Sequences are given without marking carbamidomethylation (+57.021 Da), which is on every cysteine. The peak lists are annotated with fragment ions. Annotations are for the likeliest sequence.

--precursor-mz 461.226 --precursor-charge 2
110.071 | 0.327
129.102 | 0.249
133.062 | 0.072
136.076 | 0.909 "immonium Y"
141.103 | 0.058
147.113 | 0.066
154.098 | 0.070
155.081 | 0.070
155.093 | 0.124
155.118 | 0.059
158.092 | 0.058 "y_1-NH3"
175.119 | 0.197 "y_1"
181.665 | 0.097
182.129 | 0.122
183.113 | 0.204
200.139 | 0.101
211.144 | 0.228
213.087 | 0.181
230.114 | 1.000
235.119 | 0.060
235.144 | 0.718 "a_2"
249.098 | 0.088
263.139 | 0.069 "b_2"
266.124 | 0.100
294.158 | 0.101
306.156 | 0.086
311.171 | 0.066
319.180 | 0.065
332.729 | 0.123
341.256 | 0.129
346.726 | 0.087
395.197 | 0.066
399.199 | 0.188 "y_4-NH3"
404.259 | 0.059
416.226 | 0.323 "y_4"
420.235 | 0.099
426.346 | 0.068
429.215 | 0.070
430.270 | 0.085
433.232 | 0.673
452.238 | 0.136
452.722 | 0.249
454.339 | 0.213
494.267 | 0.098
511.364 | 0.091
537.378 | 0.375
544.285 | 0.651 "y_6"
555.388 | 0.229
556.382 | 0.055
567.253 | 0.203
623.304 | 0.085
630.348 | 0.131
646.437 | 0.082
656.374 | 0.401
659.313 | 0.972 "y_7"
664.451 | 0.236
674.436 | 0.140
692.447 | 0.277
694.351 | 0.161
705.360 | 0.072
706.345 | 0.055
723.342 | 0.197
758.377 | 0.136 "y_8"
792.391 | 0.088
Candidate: YVDGAPGSR
Confidence: 99%
Mods: none
Molecular formula: C39H60N12O14
Calculated mass: 920.4352 Da
Explained intensity: 33%
Bonds covered: 5 of 8
Source protein: Murein polymerase (ponA2, A0A5R1Z6W3)
Protein positions: 694-702
Taxon: Mycobacterium tuberculosis
Observed mass: 920.437 Da

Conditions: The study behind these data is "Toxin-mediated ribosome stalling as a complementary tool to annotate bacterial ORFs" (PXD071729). Species: Mycobacterium tuberculosis H37Rv. Digested with trypsin. Measurements were performed with Orbitrap Eclipse as the instrument.